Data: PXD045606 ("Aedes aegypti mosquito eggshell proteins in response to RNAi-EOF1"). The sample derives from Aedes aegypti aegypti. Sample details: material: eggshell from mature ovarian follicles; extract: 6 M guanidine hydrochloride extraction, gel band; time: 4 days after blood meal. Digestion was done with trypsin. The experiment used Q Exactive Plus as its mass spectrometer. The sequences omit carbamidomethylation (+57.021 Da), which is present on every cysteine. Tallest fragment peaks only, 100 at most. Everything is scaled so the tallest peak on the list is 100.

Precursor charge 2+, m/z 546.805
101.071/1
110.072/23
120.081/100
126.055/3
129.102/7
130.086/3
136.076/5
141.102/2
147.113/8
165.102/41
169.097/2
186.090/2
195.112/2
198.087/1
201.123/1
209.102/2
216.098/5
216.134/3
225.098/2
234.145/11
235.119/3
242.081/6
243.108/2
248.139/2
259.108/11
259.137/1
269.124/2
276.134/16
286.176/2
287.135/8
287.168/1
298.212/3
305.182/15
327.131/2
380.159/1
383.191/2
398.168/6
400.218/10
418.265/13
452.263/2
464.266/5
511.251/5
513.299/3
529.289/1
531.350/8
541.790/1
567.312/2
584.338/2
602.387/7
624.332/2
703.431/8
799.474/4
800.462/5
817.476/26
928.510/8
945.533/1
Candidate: FQNTALLASK (prob. 99%)
Calculated mass: 1091.5975 Da; Residues the ladder does not order: none
Peak labels:
147.11: y1
234.15: y2
305.18: y3
418.27: y4
531.35: y5
602.39: y6
703.43: y7
817.48: y8
945.53: y9
276.13: b2
129.10: y1-18
130.09: y1-17
216.13: y2-18
287.17: y3-18
799.47: y8-18
928.51: y9-17
464.27: y9-18^2+
259.11: b2-17
248.14: a2
198.09: int. NT-18
216.10: int. NT
243.11: int. QN
269.12: int. NTA-18
286.18: int. TAL
287.14: int. NTA
298.21: int. ALL
400.22: int. NTAL
101.07: immonium Q
120.08: immonium F